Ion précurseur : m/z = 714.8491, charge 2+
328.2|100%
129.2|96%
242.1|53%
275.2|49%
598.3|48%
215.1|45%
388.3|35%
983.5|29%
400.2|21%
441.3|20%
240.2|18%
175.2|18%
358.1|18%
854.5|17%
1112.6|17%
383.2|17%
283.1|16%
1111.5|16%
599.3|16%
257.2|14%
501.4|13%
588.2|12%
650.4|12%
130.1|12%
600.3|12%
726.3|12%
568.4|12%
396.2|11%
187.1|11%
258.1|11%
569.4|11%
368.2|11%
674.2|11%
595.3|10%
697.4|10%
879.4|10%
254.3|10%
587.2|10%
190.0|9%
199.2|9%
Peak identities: 175.2: y1 | 190.0: b1 | 383.2: y4-NH3 | 400.2: y4 | 501.4: y5 | 598.3: y6 | 599.3: y6 isotope | 726.3: y7 | 854.5: y8 | 983.5: y9 | 1111.5: y10
Best candidate: (ac)-M(ox)KQEQQPTPGAR
Conf.: 0.90
Runners-up: M(ox)K(ac)QEQQPTPGAR 0.10
The doubt is over which residue is modified.
Modifications: acetylation on the N-terminus and oxidation on M1; Mass error: +0.7 ppm; Matched intensity: 25%

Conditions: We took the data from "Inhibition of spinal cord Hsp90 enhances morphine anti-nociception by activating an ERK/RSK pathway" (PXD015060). The sample derives from Mus musculus. Run on Orbitrap Fusion Lumos. Fragment masses are of low resolution, good to about 0.5 m/z.